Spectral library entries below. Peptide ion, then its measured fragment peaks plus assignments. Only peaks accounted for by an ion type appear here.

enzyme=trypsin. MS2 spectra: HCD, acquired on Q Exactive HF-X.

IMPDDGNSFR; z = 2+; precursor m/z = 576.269
104.055 26 imm. M
120.083 100 imm. F
175.121 16 y1
217.140 55 a2
454.205 85 y8 2+
580.292 21 y5
695.319 33 y6
810.350 29 y7
907.402 75 y8
Probability correct: 0.99

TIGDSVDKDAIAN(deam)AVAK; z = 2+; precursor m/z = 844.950
129.104 100 y1-H2O
147.115 45 y1
187.147 70 a2
215.142 34 b2
218.153 70 y2
317.223 17 y3
357.181 36 AN(deam)AV internal
388.260 35 y4
574.328 18 y6
651.324 31 b13 2+
651.851 35 y13 2+
686.846 18 b14 2+
737.882 76 y15 2+
758.458 17 y8
835.946 43 parent-H2O 2+
873.481 25 y9
1001.579 18 y10
1116.599 31 y11
1474.764 17 y15
Probability correct: 0.95